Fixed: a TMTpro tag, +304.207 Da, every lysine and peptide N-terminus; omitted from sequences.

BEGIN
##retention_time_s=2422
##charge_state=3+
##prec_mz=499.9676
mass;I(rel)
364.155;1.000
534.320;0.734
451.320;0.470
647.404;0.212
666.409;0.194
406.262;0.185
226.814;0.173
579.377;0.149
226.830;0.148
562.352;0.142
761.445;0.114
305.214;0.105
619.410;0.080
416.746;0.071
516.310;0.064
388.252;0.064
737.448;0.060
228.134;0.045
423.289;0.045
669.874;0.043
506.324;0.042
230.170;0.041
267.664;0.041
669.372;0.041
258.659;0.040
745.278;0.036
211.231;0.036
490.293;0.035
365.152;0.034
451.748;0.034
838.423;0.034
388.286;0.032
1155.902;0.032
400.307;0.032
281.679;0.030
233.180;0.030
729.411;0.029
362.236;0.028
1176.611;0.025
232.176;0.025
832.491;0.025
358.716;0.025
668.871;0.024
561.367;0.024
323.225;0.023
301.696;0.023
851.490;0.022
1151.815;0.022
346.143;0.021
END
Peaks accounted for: 534.320 b2; 451.320 y1; 647.404 b3; 666.409 y3; 406.262 b1; 579.377 y2; 562.352 y2-NH3; 761.445 b4; 305.214 intact tag; 619.410 a3; 516.310 b2-H2O; 737.448 y4; 228.134 int. IN; 506.324 a2; 281.679 y2-NH3^2; 832.491 b5; 561.367 y2-H2O; 851.490 y5
Plausible peptides:
#1 TQINASQK (confidence 0.99)
Modifications: only the fixed ones
Mass error: +0.1 ppm
Matched intensity: 54%
Backbone bonds with an ion: 7 of 7
Precursor neutral mass: 1496.881 Da
Order not shown by the fragments: none

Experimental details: The proteins underwent trypsin digestion. Spectrometer: Orbitrap Fusion Lumos.